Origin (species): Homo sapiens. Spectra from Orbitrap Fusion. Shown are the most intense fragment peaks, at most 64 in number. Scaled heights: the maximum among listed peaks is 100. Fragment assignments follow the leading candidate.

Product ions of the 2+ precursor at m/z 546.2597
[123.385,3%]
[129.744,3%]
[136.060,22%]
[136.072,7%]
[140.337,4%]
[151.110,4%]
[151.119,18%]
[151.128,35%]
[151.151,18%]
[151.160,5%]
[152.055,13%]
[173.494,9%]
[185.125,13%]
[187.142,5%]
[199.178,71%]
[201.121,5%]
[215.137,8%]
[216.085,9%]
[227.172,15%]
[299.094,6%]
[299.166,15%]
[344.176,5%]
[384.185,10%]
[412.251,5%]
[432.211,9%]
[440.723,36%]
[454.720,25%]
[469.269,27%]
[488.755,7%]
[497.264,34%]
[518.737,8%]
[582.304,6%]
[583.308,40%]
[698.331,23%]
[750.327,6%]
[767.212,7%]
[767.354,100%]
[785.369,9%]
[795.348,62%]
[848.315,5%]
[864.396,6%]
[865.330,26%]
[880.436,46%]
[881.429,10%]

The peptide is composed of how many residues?
9 amino acid residues.

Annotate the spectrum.
185.13 y1; 299.17 y2; 412.25 y3; 469.27 y4; 583.31 y5; 698.33 y6; 865.33 y7; 227.17 b2; 767.35 y7-H3PO4; 848.32 y7-NH3; 384.19 y7-H3PO4^2; 880.44 y8-H3PO4; 440.72 y8-H3PO4^2; 199.18 a2; 497.26 parent-H3PO4^2; 881.43 y8-H3PO4+i

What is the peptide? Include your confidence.
LLS[+79.9663]DNGINR[+10.0083] (99%)

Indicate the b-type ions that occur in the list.
b2.

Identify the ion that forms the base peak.
The annotation at m/z 767.354 is y7-H3PO4, which stands for the last 7 residues (SDNGINR), charge 1+ after loss of phosphoric acid.

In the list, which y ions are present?
y1, y2, y3, y4, y5, y6 and y7.

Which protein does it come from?
Bromodomain and PHD finger-containing protein 3 (BRPF3, Q9ULD4), residues 898 to 906.